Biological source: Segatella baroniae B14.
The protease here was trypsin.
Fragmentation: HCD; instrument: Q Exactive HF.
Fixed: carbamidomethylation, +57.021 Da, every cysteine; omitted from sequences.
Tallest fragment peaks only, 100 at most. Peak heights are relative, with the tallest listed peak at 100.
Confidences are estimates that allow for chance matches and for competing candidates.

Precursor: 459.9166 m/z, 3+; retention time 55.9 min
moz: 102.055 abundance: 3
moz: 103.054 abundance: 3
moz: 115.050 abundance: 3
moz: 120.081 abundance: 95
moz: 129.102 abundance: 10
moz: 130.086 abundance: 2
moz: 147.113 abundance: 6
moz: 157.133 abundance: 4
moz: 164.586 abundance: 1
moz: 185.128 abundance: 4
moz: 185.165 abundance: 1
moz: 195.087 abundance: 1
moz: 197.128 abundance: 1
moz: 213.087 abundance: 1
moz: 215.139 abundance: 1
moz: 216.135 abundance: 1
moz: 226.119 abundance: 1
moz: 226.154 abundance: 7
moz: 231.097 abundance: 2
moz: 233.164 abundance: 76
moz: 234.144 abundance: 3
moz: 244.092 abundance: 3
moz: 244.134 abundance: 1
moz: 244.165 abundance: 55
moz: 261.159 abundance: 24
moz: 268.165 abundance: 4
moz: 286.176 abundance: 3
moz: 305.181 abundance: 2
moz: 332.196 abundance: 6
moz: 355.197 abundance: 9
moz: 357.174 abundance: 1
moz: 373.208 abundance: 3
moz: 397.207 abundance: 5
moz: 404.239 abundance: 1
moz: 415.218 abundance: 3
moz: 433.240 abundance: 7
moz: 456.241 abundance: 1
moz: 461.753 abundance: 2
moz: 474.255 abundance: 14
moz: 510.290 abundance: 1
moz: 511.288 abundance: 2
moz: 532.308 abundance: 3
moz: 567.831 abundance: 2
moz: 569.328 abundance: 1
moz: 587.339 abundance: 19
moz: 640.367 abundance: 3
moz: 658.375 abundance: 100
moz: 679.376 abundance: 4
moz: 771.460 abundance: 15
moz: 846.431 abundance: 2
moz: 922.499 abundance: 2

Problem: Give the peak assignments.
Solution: 147.113 -> y1 +K | 234.144 -> y2 +S | 305.181 -> y3 +A | 433.240 -> y5 +GA | 532.308 -> y6 +V | 679.376 -> y7 +F | 404.239 -> y8^2+ +K | 922.499 -> y9 +D | 461.753 -> y9^2+ | 511.288 -> y10^2+ +V | 567.831 -> y11^2+ +L | 115.050 -> b2 +GG | 244.092 -> b3 +E | 357.174 -> b4 +L | 456.241 -> b5 +V | 846.431 -> b8 +DKF | 129.102 -> y1-H2O | 130.086 -> y1-NH3 | 216.135 -> y2-H2O | 102.055 -> immonium E | 120.081 -> immonium F

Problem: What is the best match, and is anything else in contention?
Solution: GGELVDKFVGAASK (0.99)
Further peaks fit a co-eluting peptide: FLALTEPK (2+, m/z 459.77): 244.165 -> y2 | 261.159 -> b2 | 332.196 -> b3 | 373.208 -> y3 | 474.255 -> y4 | 587.339 -> y5 | 658.375 -> y6 | 771.460 -> y7